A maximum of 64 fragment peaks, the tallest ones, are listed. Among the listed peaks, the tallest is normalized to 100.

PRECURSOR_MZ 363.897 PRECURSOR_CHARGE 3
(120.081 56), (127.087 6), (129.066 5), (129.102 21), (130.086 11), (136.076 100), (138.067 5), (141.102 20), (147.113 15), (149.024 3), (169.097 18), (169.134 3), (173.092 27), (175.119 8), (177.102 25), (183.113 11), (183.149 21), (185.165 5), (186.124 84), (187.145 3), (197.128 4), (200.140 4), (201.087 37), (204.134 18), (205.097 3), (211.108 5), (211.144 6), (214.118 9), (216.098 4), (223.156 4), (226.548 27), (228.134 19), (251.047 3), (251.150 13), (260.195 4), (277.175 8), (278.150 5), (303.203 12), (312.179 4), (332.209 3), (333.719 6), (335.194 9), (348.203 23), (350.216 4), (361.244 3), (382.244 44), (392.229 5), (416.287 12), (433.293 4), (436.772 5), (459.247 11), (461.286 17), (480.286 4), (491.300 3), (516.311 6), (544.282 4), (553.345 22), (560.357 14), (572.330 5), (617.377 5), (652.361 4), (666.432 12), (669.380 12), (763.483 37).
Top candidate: INVPLHIVGK
Match confidence: 99%
Also possible: none
Mods: none
Calculated monoisotopic mass: 1088.6706 Da
Intensity explained: 44%
Bonds covered: 8 of 9
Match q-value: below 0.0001
Source protein: Large ribosomal subunit protein bL25 (rplY, H9UBV0)
Taxon: Fervidobacterium pennivorans
Observed mass: 1088.669 Da
Order taken from the database: I1-N2
Annotation: y1-H2O = 129.102 | y1-NH3 = 130.086 | y1 = 147.113 | y2-H2O = 186.124 | a2 = 200.140 | y2 = 204.134 | b2-NH3 = 211.108 | b2 = 228.134 | y5 2+ = 277.175 | y3 = 303.203 | y6 2+ = 333.719 | internal-PLH = 348.203 | internal-HIV = 350.216 | y7 2+ = 382.244 | y4 = 416.287 | internal-PLHI = 461.286 | y9-NH3 2+ = 480.286 | y5 = 553.345 | internal-PLHIV = 560.357 | internal-PLHIVG = 617.377 | y6 = 666.432 | y7 = 763.483

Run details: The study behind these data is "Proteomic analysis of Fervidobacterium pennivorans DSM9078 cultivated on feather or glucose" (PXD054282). The biological material was derived from Fervidobacterium pennivorans DSM 9078. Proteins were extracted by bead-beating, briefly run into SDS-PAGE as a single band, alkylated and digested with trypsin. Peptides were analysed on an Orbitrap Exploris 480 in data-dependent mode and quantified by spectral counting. Sample conditions: strain: DSM 9078; genome: CP003260. Enzymatic digestion was performed using trypsin. Spectra from Orbitrap Exploris 480.